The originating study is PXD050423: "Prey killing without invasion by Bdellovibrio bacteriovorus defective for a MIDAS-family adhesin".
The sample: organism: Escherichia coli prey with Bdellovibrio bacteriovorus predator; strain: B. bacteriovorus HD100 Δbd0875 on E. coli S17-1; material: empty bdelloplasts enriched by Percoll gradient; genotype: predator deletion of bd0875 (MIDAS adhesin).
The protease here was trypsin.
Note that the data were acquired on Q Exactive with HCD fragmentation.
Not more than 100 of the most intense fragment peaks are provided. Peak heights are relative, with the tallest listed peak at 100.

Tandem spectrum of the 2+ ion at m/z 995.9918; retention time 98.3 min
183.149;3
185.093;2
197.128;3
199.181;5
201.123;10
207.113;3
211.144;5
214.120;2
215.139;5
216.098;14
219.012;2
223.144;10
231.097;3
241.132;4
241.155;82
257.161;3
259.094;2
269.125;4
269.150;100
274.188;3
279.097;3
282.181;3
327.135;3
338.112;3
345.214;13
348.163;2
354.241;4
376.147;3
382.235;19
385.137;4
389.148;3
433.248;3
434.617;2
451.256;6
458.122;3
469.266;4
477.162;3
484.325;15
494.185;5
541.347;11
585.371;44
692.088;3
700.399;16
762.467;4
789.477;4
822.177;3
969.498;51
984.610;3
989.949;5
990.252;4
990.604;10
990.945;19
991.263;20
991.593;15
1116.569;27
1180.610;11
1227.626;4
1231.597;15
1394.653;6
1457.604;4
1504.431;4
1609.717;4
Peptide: (+26)-ELLSQYDFPGDDTPIVR
Confidence: 90%
Next best: none
Error: +0.3 ppm
Share of listed intensity explained: 67%
Bond coverage: 11 of 16
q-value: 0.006
Residues the ladder does not order: E1-L2, P9-D11, P14-I15, V16-R17
Explained peaks: y(2) (274.188); y(4) (484.325); y(5) (585.371); y(6) (700.399); y(9) (969.498); y(10) (1116.569); y(11) (1231.597); y(12) (1394.653); b(2) (269.150); b(3) (382.235); b(4) (469.266); y(2)-17 (257.161); b(4)-18 (451.256); a(2) (241.155); a(3) (354.241); int. PI-28 (183.149); int. LS (201.123); int. PI (211.144); int. SQ (216.098); int. YD (279.097); int. PGDD (385.137); int. SQYD (494.185)